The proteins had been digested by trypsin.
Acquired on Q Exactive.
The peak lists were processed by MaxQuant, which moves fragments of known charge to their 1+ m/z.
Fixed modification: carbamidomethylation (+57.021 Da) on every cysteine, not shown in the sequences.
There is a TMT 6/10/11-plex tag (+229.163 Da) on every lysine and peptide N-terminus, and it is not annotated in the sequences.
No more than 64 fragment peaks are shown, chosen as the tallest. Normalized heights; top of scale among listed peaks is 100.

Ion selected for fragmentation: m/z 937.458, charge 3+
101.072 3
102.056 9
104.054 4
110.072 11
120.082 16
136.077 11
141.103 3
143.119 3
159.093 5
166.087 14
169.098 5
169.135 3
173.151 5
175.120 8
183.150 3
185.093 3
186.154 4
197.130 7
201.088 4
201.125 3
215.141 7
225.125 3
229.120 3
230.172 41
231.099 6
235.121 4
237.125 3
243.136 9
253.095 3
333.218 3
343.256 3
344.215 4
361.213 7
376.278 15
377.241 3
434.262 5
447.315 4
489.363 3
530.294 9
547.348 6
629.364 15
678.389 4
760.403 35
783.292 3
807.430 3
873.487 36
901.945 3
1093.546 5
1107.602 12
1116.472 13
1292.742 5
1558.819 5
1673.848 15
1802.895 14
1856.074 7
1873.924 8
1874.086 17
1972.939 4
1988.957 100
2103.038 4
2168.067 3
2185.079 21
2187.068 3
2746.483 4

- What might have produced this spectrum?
  #1 NWVMIPHVTNHDEADITELEAF - 99%

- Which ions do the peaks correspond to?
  [(1988.96, "b15"), (230.17, "intact tag"), (873.49, "b5"), (760.40, "b4"), (2185.08, "b17-18"), (120.08, "immonium F"), (1673.85, "b12"), (629.36, "b3"), (166.09, "y1"), (1802.90, "b13"), (1107.60, "b7"), (110.07, "immonium H"), (102.06, "immonium E"), (243.14, "int. EL"), (530.29, "b2"), (1873.92, "b14"), (215.14, "int. IT"), (197.13, "int. IT-18"), (231.10, "int. TE"), (1558.82, "b11"), (1093.55, "b17-17^2+"), (159.09, "immonium W"), (344.22, "b1"), (201.09, "int. EA"), (104.05, "immonium M"), (235.12, "int. PH"), (201.13, "int. VT"), (237.13, "y2"), (901.95, "b13^2+"), (225.13, "int. EL-18"), (253.10, "int. HD"), (229.12, "int. DI")]

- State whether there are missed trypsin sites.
  No missed sites.

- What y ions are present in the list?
  y1 and y2.